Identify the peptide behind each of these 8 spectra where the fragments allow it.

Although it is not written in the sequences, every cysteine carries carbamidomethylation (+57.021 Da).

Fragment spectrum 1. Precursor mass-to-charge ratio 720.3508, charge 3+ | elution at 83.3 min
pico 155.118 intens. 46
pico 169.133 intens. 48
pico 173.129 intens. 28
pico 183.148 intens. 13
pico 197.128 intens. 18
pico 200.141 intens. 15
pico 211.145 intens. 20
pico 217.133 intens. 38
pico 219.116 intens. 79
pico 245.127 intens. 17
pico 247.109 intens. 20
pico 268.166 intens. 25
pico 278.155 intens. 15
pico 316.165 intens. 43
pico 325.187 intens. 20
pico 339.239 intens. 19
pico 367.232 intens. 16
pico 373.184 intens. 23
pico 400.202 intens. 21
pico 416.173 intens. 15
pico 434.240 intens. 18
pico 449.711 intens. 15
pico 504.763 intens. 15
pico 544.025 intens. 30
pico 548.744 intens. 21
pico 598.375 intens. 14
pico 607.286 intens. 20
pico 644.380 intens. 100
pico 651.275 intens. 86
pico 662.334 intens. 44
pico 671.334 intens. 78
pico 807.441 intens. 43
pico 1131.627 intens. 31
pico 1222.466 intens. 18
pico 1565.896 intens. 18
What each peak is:
- 278.155: y_2 +MK
- 434.240: y_4 +GV
- 644.380: y_6 +PL
- 807.441: y_7 +Y
- 1131.627: y_10 +PVQ
- 671.334: y_18³⁺
- 247.109: b_2 +M[+15.9949]V
- 219.116: a_2
- 316.165: a_3
- 268.166: internal-PLG
- 325.187: internal-PVQ
- 367.232: internal-PLGV
- 373.184: internal-PFAG
- 651.275: internal-PFAGYD
Possible identities:
#1 M[+15.9949]VPFAGYDMPVQYPLGVMK, probability 80%
#2 MVPFAGYDM[+15.9949]PVQYPLGVMK, probability 10%

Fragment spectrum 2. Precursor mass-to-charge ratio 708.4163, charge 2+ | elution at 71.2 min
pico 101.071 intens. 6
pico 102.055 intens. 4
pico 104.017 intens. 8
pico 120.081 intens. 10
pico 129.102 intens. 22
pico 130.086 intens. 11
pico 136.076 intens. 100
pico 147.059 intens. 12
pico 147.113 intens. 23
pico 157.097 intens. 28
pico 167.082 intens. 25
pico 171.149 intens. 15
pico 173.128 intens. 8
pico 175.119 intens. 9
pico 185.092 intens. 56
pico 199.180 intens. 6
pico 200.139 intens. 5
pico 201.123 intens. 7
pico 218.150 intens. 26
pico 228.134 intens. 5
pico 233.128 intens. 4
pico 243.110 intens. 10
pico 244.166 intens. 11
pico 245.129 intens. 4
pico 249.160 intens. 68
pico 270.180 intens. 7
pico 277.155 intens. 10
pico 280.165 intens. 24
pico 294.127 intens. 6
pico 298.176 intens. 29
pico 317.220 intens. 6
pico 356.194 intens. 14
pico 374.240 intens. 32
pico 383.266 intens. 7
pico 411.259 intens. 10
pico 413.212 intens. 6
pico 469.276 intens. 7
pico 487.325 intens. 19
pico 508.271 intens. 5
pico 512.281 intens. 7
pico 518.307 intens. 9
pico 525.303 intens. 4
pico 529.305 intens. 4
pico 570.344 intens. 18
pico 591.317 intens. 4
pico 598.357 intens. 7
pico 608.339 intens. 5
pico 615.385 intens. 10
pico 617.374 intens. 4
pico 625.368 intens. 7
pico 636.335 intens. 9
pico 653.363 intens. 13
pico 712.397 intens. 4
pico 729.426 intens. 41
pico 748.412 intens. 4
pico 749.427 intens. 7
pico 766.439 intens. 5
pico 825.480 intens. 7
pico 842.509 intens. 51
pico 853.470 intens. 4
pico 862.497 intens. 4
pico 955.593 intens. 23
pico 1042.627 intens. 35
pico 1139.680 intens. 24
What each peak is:
- 147.113: y_1 +K
- 218.150: y_2 +A
- 317.220: y_3 +V
- 374.240: y_4 +G
- 487.325: y_5 +I
- 615.385: y_6 +Q
- 729.426: y_7 +N
- 842.509: y_8 +L
- 955.593: y_9 +I
- 1042.627: y_10 +S
- 1139.680: y_11 +P
- 570.344: y_11²⁺
- 277.155: b_2 +LY
- 129.102: y_1-H2O
- 130.086: y_1-NH3
- 200.139: y_2-H2O
- 201.123: y_2-NH3
- 598.357: y_6-NH3
- 712.397: y_7-NH3
- 825.480: y_8-NH3
- 356.194: b_3-H2O
- 249.160: a_2
- 157.097: internal-GV
- 167.082: internal-PS-H2O
- 185.092: internal-PS
- 228.134: internal-LN
- 243.110: internal-NQ
- 270.180: internal-IGV
- 280.165: internal-PSI-H2O
- 298.176: internal-PSI
- 411.259: internal-PSIL
- 413.212: internal-NQIG
- 469.276: internal-ILNQ
- 525.303: internal-PSILN
- 653.363: internal-PSILNQ
- 101.071: imm Q
- 136.076: imm Y
Possible identities:
#1 LYPSILNQIGVAK, probability 99%

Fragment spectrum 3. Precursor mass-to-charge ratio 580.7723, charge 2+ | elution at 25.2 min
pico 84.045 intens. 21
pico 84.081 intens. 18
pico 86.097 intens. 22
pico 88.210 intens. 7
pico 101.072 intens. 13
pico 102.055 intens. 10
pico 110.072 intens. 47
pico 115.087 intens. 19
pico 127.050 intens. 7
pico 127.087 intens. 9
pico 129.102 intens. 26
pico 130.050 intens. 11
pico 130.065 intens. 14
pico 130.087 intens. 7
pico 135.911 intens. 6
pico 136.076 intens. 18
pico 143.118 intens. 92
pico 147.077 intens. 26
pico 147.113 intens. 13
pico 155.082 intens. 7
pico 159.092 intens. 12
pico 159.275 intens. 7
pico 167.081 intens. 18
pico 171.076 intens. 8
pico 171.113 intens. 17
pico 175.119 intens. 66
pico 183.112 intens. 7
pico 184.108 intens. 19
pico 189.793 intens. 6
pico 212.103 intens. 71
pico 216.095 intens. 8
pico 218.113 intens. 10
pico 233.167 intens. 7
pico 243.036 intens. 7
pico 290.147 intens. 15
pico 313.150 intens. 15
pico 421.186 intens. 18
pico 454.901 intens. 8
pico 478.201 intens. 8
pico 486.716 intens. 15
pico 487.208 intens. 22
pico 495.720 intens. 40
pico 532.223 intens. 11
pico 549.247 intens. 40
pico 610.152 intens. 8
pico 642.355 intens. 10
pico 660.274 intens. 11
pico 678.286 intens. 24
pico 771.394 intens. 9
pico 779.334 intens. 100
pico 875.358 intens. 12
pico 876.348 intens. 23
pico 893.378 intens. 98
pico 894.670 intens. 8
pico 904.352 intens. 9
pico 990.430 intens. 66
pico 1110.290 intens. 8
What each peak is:
- 175.119: y_1 +R
- 290.147: y_2 +D
- 421.186: y_3 +M
- 549.247: y_4 +Q
- 678.286: y_5 +E
- 779.334: y_6 +T
- 893.378: y_7 +N
- 990.430: y_8 +P
- 495.720: y_8²⁺
- 171.113: b_2 +AV
- 532.223: y_4-NH3
- 660.274: y_5-H2O
- 875.358: y_7-H2O
- 876.348: y_7-NH3
- 486.716: y_8-H2O²⁺
- 487.208: y_8-NH3²⁺
- 143.118: a_2
- 184.108: internal-PN-CO
- 212.103: internal-PN
- 313.150: internal-PNT
- 84.045: imm E-H2O
- 101.072: imm Q
- 102.055: imm E
Possible identities:
#1 AVPNTEQMDR, probability 99%

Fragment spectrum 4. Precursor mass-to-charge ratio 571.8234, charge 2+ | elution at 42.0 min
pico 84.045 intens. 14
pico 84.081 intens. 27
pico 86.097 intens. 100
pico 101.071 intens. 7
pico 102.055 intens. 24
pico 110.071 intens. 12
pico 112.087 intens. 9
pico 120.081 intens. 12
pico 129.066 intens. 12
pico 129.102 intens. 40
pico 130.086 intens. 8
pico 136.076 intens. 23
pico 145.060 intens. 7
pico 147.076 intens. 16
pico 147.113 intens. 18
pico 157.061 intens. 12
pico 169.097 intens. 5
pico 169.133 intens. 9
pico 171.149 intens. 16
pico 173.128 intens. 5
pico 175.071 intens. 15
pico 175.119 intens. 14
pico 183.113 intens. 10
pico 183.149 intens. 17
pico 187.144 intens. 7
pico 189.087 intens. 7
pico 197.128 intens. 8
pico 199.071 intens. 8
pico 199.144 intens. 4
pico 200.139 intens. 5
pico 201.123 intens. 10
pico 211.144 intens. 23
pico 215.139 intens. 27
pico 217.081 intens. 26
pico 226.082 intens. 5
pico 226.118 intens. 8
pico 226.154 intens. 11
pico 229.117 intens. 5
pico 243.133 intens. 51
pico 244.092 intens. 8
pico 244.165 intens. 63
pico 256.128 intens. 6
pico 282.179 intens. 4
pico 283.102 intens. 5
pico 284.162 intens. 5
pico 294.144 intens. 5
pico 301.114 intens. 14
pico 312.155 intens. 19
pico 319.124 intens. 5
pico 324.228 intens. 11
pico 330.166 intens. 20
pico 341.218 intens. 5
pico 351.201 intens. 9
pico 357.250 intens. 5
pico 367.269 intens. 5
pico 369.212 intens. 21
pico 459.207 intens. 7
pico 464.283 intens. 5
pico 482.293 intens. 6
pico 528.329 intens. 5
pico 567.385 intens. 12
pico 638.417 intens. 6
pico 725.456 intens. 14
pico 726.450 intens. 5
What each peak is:
- 147.113: y_1 +K
- 244.165: y_2 +P
- 357.250: y_3 +I
- 567.385: y_5 +PL
- 638.417: y_6 +A
- 725.456: y_7 +S
- 175.071: b_2 +SS
- 319.124: b_4 +SG
- 129.102: y_1-H2O
- 130.086: y_1-NH3
- 226.154: y_2-H2O
- 157.061: b_2-H2O
- 244.092: b_3-H2O
- 301.114: b_4-H2O
- 147.076: a_2
- 256.128: internal-SAP
- 282.179: internal-APL
- 324.228: internal-PLI
- 369.212: internal-SAPL
- 84.081: imm K-NH3
- 86.097: imm L/I
Possible identities:
#1 SSSGVSAPLIPK, probability 99%

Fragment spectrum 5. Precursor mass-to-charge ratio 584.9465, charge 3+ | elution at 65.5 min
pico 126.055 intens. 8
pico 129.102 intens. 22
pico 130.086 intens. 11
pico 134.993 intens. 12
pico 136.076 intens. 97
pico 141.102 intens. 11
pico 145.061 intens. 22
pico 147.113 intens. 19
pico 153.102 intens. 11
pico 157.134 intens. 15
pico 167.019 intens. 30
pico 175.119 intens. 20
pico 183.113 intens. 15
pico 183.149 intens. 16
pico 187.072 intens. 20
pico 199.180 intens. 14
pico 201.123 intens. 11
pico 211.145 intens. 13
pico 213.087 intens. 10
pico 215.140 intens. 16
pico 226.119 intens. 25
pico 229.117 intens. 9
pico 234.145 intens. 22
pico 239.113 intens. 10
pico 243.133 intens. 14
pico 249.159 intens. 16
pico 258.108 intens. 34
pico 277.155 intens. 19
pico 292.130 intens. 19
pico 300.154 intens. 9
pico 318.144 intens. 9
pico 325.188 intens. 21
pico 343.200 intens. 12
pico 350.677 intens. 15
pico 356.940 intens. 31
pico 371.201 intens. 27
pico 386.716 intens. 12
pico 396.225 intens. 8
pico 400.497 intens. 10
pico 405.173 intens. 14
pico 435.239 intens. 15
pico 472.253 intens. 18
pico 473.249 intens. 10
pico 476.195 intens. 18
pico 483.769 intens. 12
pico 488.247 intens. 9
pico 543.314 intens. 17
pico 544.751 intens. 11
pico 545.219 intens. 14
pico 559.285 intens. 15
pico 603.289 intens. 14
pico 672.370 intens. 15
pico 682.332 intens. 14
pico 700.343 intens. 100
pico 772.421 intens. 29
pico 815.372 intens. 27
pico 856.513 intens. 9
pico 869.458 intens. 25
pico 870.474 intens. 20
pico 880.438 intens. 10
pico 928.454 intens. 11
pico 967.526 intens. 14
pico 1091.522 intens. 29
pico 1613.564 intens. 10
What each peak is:
- 147.113: y_1 +K
- 234.145: y_2 +S
- 371.201: y_3 +H
- 472.253: y_4 +T
- 603.289: y_5 +M
- 700.343: y_6 +P
- 350.677: y_6²⁺
- 815.372: y_7 +D
- 928.454: y_8 +L
- 1091.522: y_9 +Y
- 145.061: b_2 +SG
- 292.130: b_3 +F
- 129.102: y_1-H2O
- 130.086: y_1-NH3
- 682.332: y_6-H2O
- 258.108: internal-ADA
- 300.154: internal-DAI
- 405.173: internal-FADA
- 136.076: imm Y
Possible identities:
#1 SGFADAIYLDPMTHSK, probability 99%

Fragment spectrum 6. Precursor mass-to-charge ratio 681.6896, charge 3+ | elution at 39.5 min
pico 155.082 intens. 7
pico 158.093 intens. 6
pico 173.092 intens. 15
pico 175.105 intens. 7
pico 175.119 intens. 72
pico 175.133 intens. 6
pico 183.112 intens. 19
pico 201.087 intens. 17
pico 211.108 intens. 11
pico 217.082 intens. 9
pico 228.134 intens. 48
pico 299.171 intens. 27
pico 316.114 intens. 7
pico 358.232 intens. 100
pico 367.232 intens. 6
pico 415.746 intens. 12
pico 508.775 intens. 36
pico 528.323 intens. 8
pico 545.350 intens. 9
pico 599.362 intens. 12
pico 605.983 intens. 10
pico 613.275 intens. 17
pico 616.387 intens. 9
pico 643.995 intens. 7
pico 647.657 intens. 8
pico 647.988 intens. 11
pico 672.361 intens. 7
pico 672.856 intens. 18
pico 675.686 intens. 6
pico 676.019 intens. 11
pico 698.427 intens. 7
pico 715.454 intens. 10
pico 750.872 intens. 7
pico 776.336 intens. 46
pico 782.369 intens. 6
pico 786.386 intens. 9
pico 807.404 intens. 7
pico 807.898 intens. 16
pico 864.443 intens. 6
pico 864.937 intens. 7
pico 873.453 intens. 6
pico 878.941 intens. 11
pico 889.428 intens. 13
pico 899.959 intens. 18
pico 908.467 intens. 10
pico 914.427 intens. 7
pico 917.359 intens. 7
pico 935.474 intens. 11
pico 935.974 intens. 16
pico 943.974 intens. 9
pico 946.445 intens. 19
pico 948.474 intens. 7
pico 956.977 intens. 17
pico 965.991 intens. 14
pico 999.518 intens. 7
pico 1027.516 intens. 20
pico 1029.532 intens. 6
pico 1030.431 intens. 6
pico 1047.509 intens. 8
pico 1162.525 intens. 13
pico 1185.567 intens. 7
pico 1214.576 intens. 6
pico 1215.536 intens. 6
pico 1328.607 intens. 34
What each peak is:
- 175.119: y_1 +R
- 545.350: y_4 +TLR
- 616.387: y_5 +A
- 715.454: y_6 +V
- 358.232: y_6²⁺
- 415.746: y_7²⁺ +D
- 508.775: y_9²⁺ +GE
- 908.467: y_16²⁺
- 605.983: y_16³⁺
- 643.995: y_17³⁺ +N
- 228.134: b_2 +LN
- 299.171: b_3 +A
- 1027.516: b_9
- 1328.607: b_12 +GED
- 158.093: y_1-NH3
- 528.323: y_4-NH3
- 599.362: y_5-NH3
- 698.427: y_6-NH3
- 999.518: y_9-NH3
- 750.872: y_13-NH3²⁺
- 807.404: y_14-H2O²⁺
- 807.898: y_14-NH3²⁺
- 864.443: y_15-NH3²⁺
- 899.959: y_16-NH3²⁺
- 956.977: y_17-NH3²⁺
- 211.108: b_2-NH3
- 675.686: prec-H2O³⁺
- 676.019: prec-NH3³⁺
- 155.082: internal-AT-H2O
- 173.092: internal-AT
- 217.082: internal-TD
Possible identities:
#1 LNALNERTDGEDVATLRR, probability 90%

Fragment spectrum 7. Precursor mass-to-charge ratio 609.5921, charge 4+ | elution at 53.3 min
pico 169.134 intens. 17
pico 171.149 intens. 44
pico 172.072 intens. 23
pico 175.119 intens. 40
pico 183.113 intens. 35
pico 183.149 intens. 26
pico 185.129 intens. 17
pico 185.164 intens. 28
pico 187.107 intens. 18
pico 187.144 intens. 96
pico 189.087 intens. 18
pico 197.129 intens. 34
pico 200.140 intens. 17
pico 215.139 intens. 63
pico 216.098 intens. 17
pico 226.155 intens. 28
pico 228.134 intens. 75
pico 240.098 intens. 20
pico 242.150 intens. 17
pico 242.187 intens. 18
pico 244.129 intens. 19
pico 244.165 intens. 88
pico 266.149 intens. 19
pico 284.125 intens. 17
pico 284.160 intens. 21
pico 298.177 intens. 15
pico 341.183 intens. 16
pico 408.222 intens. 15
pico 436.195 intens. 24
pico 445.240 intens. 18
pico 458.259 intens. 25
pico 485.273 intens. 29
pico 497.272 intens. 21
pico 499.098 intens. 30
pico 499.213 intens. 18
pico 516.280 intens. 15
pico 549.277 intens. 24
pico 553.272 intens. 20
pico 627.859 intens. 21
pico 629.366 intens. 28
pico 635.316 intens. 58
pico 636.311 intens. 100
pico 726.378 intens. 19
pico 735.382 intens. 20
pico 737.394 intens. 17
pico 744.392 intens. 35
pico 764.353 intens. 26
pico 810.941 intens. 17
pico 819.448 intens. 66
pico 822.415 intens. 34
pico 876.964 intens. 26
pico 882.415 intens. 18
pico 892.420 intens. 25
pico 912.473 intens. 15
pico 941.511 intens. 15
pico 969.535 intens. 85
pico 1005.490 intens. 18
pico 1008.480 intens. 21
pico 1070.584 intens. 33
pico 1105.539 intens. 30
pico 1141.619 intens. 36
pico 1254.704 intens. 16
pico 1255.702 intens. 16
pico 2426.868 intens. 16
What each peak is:
- 244.165: y_2 +PK
- 445.240: y_4 +SN
- 516.280: y_5 +A
- 629.366: y_6 +I
- 744.392: y_7 +D
- 969.535: y_9 +PK
- 485.273: y_9²⁺
- 1070.584: y_10 +T
- 1141.619: y_11 +A
- 1254.704: y_12 +L
- 627.859: y_12²⁺
- 819.448: y_16²⁺
- 876.964: y_17²⁺ +D
- 228.134: b_3 +AGV
- 226.155: y_2-H2O
- 341.183: y_3-NH3
- 726.378: y_7-H2O
- 810.941: y_16-NH3²⁺
- 200.140: a_3
- 458.259: internal-TLKD
- 497.272: internal-PTNAL
- 1255.702: y_12+i
Possible identities:
#1 AGVITLKDPTNALATPKDIASNPK, probability 99%

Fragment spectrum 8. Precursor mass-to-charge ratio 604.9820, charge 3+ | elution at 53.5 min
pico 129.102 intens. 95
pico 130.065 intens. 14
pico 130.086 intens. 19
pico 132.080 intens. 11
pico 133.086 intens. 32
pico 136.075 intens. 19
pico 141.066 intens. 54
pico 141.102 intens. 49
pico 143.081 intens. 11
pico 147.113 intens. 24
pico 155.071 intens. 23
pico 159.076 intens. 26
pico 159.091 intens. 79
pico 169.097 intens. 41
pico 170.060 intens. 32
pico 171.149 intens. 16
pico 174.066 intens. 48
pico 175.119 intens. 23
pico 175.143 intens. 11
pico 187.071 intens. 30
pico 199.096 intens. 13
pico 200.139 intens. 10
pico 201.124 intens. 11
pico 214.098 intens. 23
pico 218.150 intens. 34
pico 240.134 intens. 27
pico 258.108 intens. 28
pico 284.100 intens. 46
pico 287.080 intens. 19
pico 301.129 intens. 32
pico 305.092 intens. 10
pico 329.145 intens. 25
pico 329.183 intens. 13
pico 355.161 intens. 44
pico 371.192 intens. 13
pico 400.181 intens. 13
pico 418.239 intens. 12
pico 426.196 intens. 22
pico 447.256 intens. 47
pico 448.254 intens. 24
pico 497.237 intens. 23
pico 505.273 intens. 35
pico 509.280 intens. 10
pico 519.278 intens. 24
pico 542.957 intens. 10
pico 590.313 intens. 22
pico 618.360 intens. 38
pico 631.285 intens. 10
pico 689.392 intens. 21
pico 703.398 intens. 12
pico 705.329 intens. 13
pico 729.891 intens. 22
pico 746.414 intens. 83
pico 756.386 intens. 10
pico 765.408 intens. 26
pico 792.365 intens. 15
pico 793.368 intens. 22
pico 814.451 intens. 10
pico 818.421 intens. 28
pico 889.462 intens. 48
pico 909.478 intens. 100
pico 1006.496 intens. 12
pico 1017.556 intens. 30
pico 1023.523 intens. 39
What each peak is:
- 147.113: y_1 +K
- 218.150: y_2 +A
- 519.278: y_5 +ATE
- 590.313: y_6 +A
- 703.398: y_7 +L
- 818.421: y_8 +D
- 889.462: y_9 +A
- 1017.556: y_10 +K
- 509.280: y_10²⁺
- 729.891: y_15²⁺
- 765.408: y_16²⁺ +A
- 542.957: y_17³⁺ +P
- 187.071: b_2 +AD
- 355.161: b_4 +PA
- 426.196: b_5 +A
- 129.102: y_1-H2O
- 130.086: y_1-NH3
- 200.139: y_2-H2O
- 201.124: y_2-NH3
- 329.183: y_3-H2O
- 159.076: a_2
- 240.134: internal-PAA
- 258.108: internal-AAD
- 329.145: internal-AADA
- 371.192: internal-DAAL
- 497.237: internal-PAADAA
Possible identities:
#1 ADPAADAALKADLAATEAK, probability 99%

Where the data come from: Digestion of the proteins employed trypsin. Which instrument and fragmentation? Q Exactive and HCD.